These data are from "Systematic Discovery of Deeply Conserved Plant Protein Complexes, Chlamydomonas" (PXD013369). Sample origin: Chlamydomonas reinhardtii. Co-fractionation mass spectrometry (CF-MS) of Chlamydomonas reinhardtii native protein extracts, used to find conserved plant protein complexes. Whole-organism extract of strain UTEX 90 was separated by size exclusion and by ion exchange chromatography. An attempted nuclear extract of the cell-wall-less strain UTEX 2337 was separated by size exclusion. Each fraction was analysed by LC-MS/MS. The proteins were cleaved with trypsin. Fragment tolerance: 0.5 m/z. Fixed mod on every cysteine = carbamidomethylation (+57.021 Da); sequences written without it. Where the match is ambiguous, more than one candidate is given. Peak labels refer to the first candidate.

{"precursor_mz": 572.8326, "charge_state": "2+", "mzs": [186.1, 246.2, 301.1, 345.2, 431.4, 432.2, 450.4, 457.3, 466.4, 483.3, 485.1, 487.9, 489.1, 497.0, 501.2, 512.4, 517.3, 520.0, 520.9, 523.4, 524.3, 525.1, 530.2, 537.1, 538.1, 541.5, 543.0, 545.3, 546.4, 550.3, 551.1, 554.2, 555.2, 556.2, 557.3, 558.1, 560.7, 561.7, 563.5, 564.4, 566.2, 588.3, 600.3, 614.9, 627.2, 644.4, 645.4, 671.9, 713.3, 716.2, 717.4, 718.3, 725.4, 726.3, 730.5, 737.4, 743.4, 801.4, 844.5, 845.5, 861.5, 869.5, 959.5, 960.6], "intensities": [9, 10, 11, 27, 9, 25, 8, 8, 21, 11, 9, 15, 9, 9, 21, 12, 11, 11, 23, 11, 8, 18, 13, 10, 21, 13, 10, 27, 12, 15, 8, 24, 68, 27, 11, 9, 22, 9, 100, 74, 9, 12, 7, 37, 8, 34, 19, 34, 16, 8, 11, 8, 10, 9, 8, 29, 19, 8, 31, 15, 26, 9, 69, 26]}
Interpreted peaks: y4 (432.2) | y5 +L (545.3) | y6 +V (644.4) | y7 +V (743.4) | y8 +T (844.5) | y9 +D (959.5) | b2 +GK (186.1) | b3 +D (301.1) | b5 +TV (501.2) | b6 +V (600.3) | b7 +L (713.3) | b9 +GV (869.5) | y6-NH3 (627.2) | y7-H2O (725.4) | b5-H2O (483.3) | precursor-H2O(2+) (563.5) | y5 M+1 (546.4) | y6 M+1 (645.4) | y8 M+1 (845.5) | y9 M+1 (960.6)
Putative IDs: {"GKDTVVLGVEK": "almost certain, 99%"}
Modifications: none | Backbone bonds with an ion: 7 of 10 | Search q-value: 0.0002 | From protein: Proteasome subunit alpha type (CHLRE_01g030850v5, A8HQI6) | Residues: 39-49 | Protein's organism: Chlamydomonas reinhardtii | Stretches of unproven order: G1-K2, G8-V9, E10-K11